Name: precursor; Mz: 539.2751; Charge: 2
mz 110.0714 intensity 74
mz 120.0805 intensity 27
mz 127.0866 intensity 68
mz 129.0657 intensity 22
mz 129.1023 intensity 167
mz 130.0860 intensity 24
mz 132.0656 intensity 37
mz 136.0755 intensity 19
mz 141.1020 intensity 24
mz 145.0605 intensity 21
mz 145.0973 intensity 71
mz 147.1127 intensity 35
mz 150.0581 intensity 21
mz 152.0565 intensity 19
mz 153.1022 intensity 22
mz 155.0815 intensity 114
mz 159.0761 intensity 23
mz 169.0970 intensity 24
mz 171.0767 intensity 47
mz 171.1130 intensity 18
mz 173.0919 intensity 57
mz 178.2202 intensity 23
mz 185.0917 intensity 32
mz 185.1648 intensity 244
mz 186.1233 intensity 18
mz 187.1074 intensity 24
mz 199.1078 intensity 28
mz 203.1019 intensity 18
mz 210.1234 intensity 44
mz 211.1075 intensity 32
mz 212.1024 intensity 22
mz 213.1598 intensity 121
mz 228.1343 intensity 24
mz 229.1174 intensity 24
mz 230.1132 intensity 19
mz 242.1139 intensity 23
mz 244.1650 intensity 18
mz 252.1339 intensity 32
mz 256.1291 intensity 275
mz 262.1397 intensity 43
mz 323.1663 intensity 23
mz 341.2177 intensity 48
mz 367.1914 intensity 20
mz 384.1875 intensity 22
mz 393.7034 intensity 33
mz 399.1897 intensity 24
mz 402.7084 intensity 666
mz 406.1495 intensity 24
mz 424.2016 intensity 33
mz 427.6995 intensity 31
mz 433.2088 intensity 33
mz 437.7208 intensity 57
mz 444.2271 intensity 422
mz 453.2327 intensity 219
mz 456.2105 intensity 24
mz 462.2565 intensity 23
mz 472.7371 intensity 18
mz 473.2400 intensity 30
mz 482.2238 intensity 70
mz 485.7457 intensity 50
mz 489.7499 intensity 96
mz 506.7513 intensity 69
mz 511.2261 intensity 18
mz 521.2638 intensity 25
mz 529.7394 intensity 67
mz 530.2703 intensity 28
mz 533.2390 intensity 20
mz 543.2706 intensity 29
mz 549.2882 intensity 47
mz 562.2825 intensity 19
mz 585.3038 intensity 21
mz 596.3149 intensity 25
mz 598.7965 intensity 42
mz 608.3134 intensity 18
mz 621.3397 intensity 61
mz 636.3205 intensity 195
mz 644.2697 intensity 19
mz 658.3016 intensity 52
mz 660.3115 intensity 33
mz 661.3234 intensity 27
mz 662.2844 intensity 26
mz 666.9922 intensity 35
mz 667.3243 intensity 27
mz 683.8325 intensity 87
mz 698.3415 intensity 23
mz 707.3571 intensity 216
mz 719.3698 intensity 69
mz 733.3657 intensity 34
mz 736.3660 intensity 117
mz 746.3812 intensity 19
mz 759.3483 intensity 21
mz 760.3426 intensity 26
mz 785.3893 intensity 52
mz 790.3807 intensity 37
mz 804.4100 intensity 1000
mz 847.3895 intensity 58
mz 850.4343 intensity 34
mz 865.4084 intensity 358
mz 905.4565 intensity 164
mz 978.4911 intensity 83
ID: ATTPASSSIDK
How sure: 99%
Chemical formula: C44H76N12O19
Calculated monoisotopic mass: 1076.5350 Da
Backbone bonds with an ion: 8 of 10
Protein match: Sterol regulatory element-binding protein 1 (SREBF1, P36956)
Position in protein: 957-967
Species: Homo sapiens
Precursor neutral mass: 1076.536 Da
Order taken from the database: A1-T2, S8-I9
Ions assigned:
- y1-H2O+, 129.1023
- y1-NH3+, 130.0860
- int PA-CO, 141.1020
- a2+, 145.0973
- y1+, 147.1127
- b2-H2O+, 155.0815
- int AS, 159.0761
- int PA, 169.0970
- int TP-CO, 171.1130
- b2+, 173.0919
- int TT-H2O, 185.0917
- int TP, 199.1078
- int TT, 203.1019
- int ID, 229.1174
- b3-H2O+, 256.1291
- y2+, 262.1397
- y8-H2O++, 393.7034
- y8++, 402.7084
- y9-H2O++, 444.2271
- y9++, 453.2327
- y4+, 462.2565
- precursor-H2O++, 530.2703
- y5+, 549.2882
- y6+, 636.3205
- y7+, 707.3571
- y8+, 804.4100
- y9+, 905.4565

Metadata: Sample origin: Homo sapiens. Experimental condition: extract: HLA-I bound peptides (immunoprecipitation). Digestion protocol: none (no protease). The spectra come from Orbitrap Fusion Lumos, and fragmentation was by HCD.